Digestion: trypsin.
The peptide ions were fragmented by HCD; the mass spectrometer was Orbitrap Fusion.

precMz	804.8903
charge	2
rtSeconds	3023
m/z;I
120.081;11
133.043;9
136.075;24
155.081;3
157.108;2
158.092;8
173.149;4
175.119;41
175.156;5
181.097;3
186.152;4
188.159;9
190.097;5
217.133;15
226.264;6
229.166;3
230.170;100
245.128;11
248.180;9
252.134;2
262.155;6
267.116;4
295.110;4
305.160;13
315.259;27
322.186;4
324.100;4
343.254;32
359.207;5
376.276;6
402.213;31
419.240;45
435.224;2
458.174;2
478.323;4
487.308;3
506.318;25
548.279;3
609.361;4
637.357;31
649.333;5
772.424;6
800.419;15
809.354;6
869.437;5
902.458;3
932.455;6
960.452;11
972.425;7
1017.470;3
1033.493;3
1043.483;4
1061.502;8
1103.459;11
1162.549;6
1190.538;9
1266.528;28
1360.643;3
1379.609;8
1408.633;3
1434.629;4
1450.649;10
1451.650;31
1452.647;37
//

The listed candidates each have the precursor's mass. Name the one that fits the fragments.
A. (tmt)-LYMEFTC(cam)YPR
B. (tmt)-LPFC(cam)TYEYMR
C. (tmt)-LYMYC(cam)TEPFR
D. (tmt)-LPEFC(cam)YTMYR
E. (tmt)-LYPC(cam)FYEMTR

C: (tmt)-LYMYC(cam)TEPFR. Totals of matched b and y ions: 7 for A, 3 for B, 16 for C, 3 for D and 5 for E.

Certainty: very high, 99%
Peak assignments:
120.081	imm F
133.043	imm C(cam)
136.075	imm Y
157.108	y1-H2O+
158.092	y1-NH3+
175.119	y1+
217.133	int(PF-CO)
230.170	intact tag
245.128	int(PF)
267.116	int(YM-CO)
295.110	int(YM)
305.160	y2-NH3+
315.259	a1+
322.186	y2+
324.100	int(YC(cam))
343.254	b1+
402.213	y3-NH3+
419.240	y3+
458.174	int(YMY)
478.323	a2+
506.318	b2+
548.279	y4+
609.361	a3+
637.357	b3+
649.333	y5+
772.424	a4+
800.419	b4+
809.354	y6+
932.455	a5+
960.452	b5+
972.425	y7+
1043.483	b6-H2O+
1061.502	b6+
1103.459	y8+
1162.549	a7+
1190.538	b7+
1266.528	y9+